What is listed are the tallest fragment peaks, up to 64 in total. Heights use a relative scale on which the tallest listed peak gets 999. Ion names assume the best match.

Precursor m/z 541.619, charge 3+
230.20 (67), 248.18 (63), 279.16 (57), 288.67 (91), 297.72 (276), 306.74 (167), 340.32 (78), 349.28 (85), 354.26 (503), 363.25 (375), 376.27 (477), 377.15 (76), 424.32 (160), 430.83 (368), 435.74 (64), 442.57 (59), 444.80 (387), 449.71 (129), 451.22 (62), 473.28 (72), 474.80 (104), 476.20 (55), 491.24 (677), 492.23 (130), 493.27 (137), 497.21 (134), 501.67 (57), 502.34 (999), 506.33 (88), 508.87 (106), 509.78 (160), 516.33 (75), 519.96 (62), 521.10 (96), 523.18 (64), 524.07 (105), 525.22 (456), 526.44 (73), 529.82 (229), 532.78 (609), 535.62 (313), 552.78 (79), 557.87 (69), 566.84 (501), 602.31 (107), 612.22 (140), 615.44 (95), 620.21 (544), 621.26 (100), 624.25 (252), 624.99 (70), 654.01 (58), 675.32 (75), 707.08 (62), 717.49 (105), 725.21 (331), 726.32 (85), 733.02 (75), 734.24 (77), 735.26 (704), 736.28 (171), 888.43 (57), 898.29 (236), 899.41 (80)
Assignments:
| m/z | ion |
|---|---|
| 376.27 | y(1) +K[TMT6plex] |
| 491.24 | y(2) +D |
| 620.21 | y(3) +E |
| 735.26 | y(4) +D |
| 898.29 | y(5) +Y |
| 449.71 | y(5)^2 |
| 506.33 | y(6)^2 +L |
| 525.22 | b(3) +[TMT6plex]-GHT |
| 612.22 | b(4) +S |
| 306.74 | b(4)^2 |
| 725.21 | b(5) +L |
| 363.25 | b(5)^2 |
| 888.43 | b(6) +Y |
| 444.80 | b(6)^2 |
| 502.34 | b(7)^2 +D |
| 566.84 | b(8)^2 +E |
| 624.25 | b(9)^2 +D |
| 473.28 | y(2)-H2O |
| 602.31 | y(3)-H2O |
| 354.26 | b(5)-H2O^2 |
| 435.74 | b(6)-H2O^2 |
| 493.27 | b(7)-H2O^2 |
| 497.21 | a(3) |
| 535.62 | precursor-H2O^3 |
| 377.15 | y(1)+i |
| 492.23 | y(2)+i |
| 621.26 | y(3)+i |
| 726.32 | b(5)+i |
| 736.28 | y(4)+i |
| 899.41 | y(5)+i |
Match: [TMT6plex]-GHTSLYDEDK[TMT6plex] (prob. 99%)
Modified residues: a TMT 6/10/11-plex tag on the N-terminus and a TMT 6/10/11-plex tag on K10
Molecular formula: C65[13C]8H113N15[15N]2O24
Calculated monoisotopic mass: 1621.8353 Da
Intensity explained: 68%
Protein match: Acetyl-CoA carboxylase 1 (ACACA, Q13085)
Protein positions: 1270-1279
Measured neutral mass: 1621.835 Da
Cleavage: one end was not made by the enzyme
Residues whose order the peaks leave open: G1-T3

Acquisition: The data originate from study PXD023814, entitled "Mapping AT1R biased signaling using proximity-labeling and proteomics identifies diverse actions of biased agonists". This sample is of Homo sapiens origin. Sample details: material: cells (streptavidin-enriched proximity-labeled proteins); genotype: doxycycline-inducible AT1R-APEX overexpression; extract: biotin-streptavidin enrichment; method: TMT multiplexed labeling, Orbitrap. Enzymatic digestion was performed using trypsin. MS2 fragmentation method: CID. The fragment scans are low resolution (about ±0.5 m/z).